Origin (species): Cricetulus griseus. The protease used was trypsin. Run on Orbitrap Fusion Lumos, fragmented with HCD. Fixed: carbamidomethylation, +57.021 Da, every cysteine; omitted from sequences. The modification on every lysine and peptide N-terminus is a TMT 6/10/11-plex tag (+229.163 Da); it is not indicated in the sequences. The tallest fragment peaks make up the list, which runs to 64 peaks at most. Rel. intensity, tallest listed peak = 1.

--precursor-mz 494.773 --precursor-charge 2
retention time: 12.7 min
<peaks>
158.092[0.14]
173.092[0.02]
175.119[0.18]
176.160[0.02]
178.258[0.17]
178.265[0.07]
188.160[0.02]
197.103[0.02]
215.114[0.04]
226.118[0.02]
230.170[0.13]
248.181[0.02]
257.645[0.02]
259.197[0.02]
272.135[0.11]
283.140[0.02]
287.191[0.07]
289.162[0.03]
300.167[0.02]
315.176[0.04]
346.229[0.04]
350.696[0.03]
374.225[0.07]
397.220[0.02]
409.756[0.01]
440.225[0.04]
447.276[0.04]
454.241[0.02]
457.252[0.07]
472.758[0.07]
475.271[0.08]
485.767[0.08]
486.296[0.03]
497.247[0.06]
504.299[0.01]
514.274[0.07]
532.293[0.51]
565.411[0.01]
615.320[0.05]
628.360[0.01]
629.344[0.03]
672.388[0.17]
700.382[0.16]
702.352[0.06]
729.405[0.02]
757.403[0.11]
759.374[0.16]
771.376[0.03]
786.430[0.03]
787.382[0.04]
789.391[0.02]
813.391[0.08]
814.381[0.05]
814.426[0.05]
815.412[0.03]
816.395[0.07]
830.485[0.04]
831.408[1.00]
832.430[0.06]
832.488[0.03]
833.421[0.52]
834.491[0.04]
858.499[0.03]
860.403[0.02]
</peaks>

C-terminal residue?
Arginine [R].

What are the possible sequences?
GSTGPAGGR (firm, 99%)

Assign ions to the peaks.
532.293  b4
175.119  y1
672.388  a6
700.382  b6
158.092  y1-NH3
230.170  cleaved tag
757.403  b7
272.135  y3-NH3
475.271  b3
485.767  p-H2O++
514.274  y6
287.191  b1
374.225  b2
457.252  y5
702.352  y8
497.247  y6-NH3
615.320  y7
814.426  b8
215.114  y2-NH3
440.225  y5-NH3
447.276  a3
346.229  a2
629.344  b5
289.162  y3
786.430  a8
283.140  GPAG internal
226.118  GPA internal
259.197  a1
729.405  a7
504.299  a4

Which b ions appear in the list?
b1, b2, b3, b4, b5, b6, b7 and b8.

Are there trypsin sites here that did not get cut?
No missed sites.

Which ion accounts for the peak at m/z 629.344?
Peak m/z 629.344 -> b5: the first 5 residues (GSTGP), charge 1+.